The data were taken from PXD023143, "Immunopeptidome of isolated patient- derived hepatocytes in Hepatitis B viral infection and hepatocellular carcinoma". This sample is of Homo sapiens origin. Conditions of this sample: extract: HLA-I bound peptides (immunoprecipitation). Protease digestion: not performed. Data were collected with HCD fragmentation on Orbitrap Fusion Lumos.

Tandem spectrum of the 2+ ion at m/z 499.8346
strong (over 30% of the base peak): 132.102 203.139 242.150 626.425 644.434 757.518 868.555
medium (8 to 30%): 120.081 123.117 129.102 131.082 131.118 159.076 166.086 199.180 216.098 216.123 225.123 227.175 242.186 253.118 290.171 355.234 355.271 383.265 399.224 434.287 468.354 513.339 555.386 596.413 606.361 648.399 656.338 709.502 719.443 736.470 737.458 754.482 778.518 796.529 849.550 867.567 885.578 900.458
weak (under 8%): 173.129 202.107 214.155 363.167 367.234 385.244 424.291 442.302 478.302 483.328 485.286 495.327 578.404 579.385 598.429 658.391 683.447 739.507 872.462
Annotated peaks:
y1+ 132.102
y2+ 203.139
y3+ 290.171
y6+ 644.434
y7+ 757.518
y8+ 885.578
b2+ 242.150
b3+ 355.234
b4+ 483.328
b5+ 596.413
b6+ 709.502
b7+ 796.529
b8+ 867.567
b8++ 434.287
y4-H2O+ 385.244
y6-H2O+ 626.425
y7-H2O+ 739.507
y8-NH3+ 868.555
b2-NH3+ 225.123
b5-H2O+ 578.404
b5-NH3+ 579.385
b7-H2O+ 778.518
b8-H2O+ 849.550
a2+ 214.155
internal-SA-CO 131.082
internal-SA 159.076
internal-LL-CO 199.180
internal-LL 227.175
internal-IK 242.186
internal-IKL 355.271
internal-KLLS 442.302
internal-IKLL 468.354
Putative peptide: IQIKLLSAL (99%)
Molecular formula: C47H87N11O12; Monoisotopic mass: 997.6536 Da; Intensity explained: 65%; Backbone bonds with an ion: 8 of 8; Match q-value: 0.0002